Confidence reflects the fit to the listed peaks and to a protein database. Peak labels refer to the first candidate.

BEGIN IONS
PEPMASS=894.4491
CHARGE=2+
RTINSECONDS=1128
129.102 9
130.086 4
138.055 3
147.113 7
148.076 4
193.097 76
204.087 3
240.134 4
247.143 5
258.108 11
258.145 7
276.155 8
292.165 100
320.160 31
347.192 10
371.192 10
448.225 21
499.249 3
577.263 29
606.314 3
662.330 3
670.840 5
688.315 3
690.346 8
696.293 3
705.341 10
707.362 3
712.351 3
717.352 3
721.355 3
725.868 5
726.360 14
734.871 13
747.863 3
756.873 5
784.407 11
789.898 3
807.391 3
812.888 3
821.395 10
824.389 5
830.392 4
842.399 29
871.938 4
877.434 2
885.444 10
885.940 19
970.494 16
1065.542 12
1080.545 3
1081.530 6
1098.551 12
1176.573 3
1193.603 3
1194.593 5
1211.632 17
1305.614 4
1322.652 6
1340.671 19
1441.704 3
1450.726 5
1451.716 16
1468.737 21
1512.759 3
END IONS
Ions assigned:
* 147.113 = y1+ +K
* 276.155 = y2+ +E
* 347.192 = y3+ +A
* 705.341 = y6+ +QET
* 842.399 = y7+ +H
* 970.494 = y8+ +K
* 1098.551 = y9+ +Q
* 1468.737 = y12+ +QEL
* 734.871 = y12++
* 784.407 = y13++ +V
* 320.160 = b2+ +[+57.0215]-YV
* 577.263 = b4+ +QE
* 690.346 = b5+ +L
* 606.314 = b9++
* 1441.704 = b11+ +ET
* 721.355 = b11++
* 756.873 = b12++ +A
* 821.395 = b13++ +E
* 129.102 = y1-H2O+
* 130.086 = y1-NH3+
* 258.145 = y2-H2O+
* 688.315 = y6-NH3+
* 824.389 = y7-H2O+
* 1080.545 = y9-H2O+
* 1081.530 = y9-NH3+
* 1450.726 = y12-H2O+
* 1451.716 = y12-NH3+
* 725.868 = y12-H2O++
* 726.360 = y12-NH3++
* 1065.542 = b8-H2O+
* 1193.603 = b9-H2O+
* 1194.593 = b9-NH3+
* 1322.652 = b10-H2O+
* 712.351 = b11-H2O++
* 747.863 = b12-H2O++
* 812.888 = b13-NH3++
* 193.097 = a1+
* 292.165 = a2+
* 885.444 = parent-H2O++
* 885.940 = parent-NH3++
* 258.108 = internal-QE
* 371.192 = internal-QEL
* 499.249 = internal-QELQ
Interpretation: [+57.0215]-YVQELQKHQETAEK
Assignment confidence: 75%
Runners-up: n/a
Measured neutral mass: 1786.884 Da

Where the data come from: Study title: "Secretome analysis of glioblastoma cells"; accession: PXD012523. Taxon: Homo sapiens. The study asks which proteins glioblastoma cells secrete under hypoxia in a PERK-dependent way. Conditioned serum-free media from LN308 cells were collected after 72 h under hypoxia or normoxia, with or without the PERK inhibitor GSK2606414, and analysed by label-free shotgun proteomics. Experimental condition: strain: LN308 glioblastoma cell line; material: conditioned medium (secretome); medium: serum-free DMEM; extract: ethanol-precipitated proteins, tryptic digest. Digestion of the proteins employed trypsin. How were the spectra acquired? On Q Exactive, using HCD.